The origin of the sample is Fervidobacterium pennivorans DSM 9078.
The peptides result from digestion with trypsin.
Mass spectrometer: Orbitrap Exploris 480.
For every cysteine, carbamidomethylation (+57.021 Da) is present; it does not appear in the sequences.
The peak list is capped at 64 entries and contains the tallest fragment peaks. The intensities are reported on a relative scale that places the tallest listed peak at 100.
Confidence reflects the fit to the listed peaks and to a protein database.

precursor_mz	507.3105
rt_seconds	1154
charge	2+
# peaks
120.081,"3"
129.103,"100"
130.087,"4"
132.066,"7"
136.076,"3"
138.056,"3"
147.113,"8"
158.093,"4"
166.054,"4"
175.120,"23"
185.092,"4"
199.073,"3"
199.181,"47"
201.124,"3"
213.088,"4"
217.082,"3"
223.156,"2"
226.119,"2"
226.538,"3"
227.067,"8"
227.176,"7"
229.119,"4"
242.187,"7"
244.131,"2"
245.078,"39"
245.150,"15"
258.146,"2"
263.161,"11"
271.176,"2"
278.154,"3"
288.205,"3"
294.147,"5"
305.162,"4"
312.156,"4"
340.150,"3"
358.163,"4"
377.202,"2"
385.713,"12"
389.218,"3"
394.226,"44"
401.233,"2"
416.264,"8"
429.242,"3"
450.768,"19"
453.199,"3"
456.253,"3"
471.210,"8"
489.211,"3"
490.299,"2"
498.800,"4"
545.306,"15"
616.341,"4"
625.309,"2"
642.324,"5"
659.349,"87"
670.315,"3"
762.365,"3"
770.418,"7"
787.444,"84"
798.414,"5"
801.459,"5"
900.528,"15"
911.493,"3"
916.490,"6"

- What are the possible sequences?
  LLKNEQIR [99%]

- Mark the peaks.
  y1-NH3 at 158.093, y1 at 175.120, a2 at 199.181, b2 at 227.176, int LK at 242.187, y2-NH3 at 271.176, y2 at 288.205, y6-NH3++ at 385.713, y6++ at 394.226, y3 at 416.264, y7++ at 450.768, precursor-NH3++ at 498.800, y4 at 545.306, y5-NH3 at 642.324, y5 at 659.349, y6-NH3 at 770.418, y6 at 787.444, y7 at 900.528